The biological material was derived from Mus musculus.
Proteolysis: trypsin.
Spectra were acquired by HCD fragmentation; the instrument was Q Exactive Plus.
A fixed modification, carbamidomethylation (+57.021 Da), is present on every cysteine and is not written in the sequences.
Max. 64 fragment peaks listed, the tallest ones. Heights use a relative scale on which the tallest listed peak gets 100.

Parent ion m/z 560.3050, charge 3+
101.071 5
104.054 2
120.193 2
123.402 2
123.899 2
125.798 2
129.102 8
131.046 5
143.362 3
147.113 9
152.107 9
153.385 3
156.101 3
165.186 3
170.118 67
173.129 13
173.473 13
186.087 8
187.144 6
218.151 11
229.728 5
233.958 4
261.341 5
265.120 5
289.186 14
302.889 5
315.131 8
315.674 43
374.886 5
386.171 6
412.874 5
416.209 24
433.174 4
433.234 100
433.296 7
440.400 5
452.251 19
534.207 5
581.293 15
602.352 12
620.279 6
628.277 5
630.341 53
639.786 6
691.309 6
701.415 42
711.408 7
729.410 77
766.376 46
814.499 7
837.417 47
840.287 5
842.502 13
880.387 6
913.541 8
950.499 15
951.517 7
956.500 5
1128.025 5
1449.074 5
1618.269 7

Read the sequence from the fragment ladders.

At charge 3+, a precursor m/z of 560.3050 gives a neutral mass of 1677.893 Da.

y series, reading in from the C-terminus, initial value water plus a proton (19.018):
y1 147.113: +128.095 = K
y2 218.151: +71.038 = A
y3 289.186: +71.035 = A
y4 452.251: +163.065 = Y
y5 581.293: +129.042 = E
y7 766.376: +185.083 = perhaps A + N, or G + Q (order unknown)
y8 837.417: +71.041 = A
y9 950.499: +113.082 = L/I
From: last y ion; to: whole peptide (MH+); difference: 728.40 = a gap, not read here

b ions read from the N-terminal end; the starting point is a proton (1.007):
b ion 416.209: +415.202 = a gap, not read here
b ion 630.341: +214.132 = perhaps L/I + T (order unknown)
b ion 729.410: +99.069 = V
b ion 842.502: +113.092 = L/I

These singly charged ions give only part of the sequence: [415.202 Da][214.132 Da]VLA[185.083 Da]EYAAK. Mass does not tell L from I, so L stands for either.

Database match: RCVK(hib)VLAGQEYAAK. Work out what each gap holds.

415.202: RC(cam)V, 415.200 by calculation
214.132: K(hib), 214.132 by calculation
185.083: GQ, 185.080 by calculation
The whole peptide comes to 1677.887 Da, against 1677.893 measured.

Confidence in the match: strong
Ion assignments: y1 +K at 147.113; y2 +A at 218.151; y3 +A at 289.186; y4 +Y at 452.251; y5 +E at 581.293; y7 +GQ at 766.376; y8 +A at 837.417; y9 +L at 950.499; b3 +RCV at 416.209; b4 +K(hib) at 630.341; b4^2 at 315.674; b5 +V at 729.410; b6 +L at 842.502; y1-H2O at 129.102; a5 at 701.415; a6 at 814.499; internal-GQ at 186.087; internal-GQE at 315.131; internal-AGQE at 386.171; immonium Q at 101.071